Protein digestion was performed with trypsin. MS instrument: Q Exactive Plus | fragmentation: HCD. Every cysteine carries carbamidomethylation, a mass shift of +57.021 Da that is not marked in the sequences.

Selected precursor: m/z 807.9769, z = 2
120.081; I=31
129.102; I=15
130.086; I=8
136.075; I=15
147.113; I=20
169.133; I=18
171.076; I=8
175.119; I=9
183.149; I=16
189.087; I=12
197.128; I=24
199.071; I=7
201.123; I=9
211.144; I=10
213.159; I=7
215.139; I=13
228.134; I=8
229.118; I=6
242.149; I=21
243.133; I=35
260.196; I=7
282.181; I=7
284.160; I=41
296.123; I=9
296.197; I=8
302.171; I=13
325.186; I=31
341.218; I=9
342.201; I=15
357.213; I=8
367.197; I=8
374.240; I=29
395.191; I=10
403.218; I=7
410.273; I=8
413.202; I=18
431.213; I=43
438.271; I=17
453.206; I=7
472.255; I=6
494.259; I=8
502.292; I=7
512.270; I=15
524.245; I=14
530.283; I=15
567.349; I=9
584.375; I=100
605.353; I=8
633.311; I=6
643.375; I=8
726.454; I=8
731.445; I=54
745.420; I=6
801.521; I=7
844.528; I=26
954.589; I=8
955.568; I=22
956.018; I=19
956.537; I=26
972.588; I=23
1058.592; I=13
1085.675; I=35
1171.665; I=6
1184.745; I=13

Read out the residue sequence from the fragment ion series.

The precursor ion at m/z 807.9769 carries charge 2+, so its neutral mass is 1613.939 Da.

The y series is read from the C-terminus and starts from water plus a proton (19.018):
y1 147.113: +128.095 = K
y2 260.196: +113.083 = L/I
y3 374.240: +114.044 = N
y5 584.375: +210.135 = a gap (could be L/I + P, in either order)
y6 731.445: +147.070 = F
y7 844.528: +113.083 = L/I
y8 972.588: +128.060 = Q
y9 1085.675: +113.087 = L/I
y10 1184.745: +99.070 = V
Between the last y ion and the whole peptide (MH+): 430.20 = a gap (residues unknown)

Starting from a proton (1.007), the b series reads from the N-terminus:
b2 189.087: +188.080 = a gap (could be G + M, or S + T, in either order)
b3 302.171: +113.084 = L/I
b4 431.213: +129.042 = E
b5 530.283: +99.070 = V

These singly charged ions give only part of the sequence: <gap 188.080>LEVLQLF<gap 210.135>NLK. Leu and Ile weigh the same, so both are written L.

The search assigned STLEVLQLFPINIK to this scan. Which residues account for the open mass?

- ST: calculated 188.080, observed 188.080
- PI: calculated 210.137, observed 210.135
The whole peptide comes to 1613.939 Da, against 1613.939 measured.

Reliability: 99%
Fragment ions: 120.081: imm F | 129.102: y1-H2O | 130.086: y1-NH3 | 147.113: y1 | 171.076: b2-H2O | 183.149: internal-PI-CO | 189.087: b2 | 197.128: internal-TL-H2O | 201.123: internal-EV-CO | 211.144: internal-PI | 213.159: internal-VL | 215.139: internal-TL | 228.134: internal-IN | 229.118: internal-EV | 242.149: internal-LQ | 243.133: internal-LE | 260.196: y2 | 284.160: b3-H2O | 302.171: b3 | 325.186: internal-PIN | 341.218: internal-VLQ | 342.201: internal-LEV | 357.213: y3-NH3 | 374.240: y3 | 403.218: a4 | 413.202: b4-H2O | 431.213: b4 | 438.271: internal-PINI | 472.255: internal-FPIN | 512.270: b5-H2O | 530.283: b5 | 567.349: y5-NH3 | 584.375: y5 | 731.445: y6 | 844.528: y7 | 955.568: y8-NH3 | 972.588: y8 | 1085.675: y9 | 1184.745: y10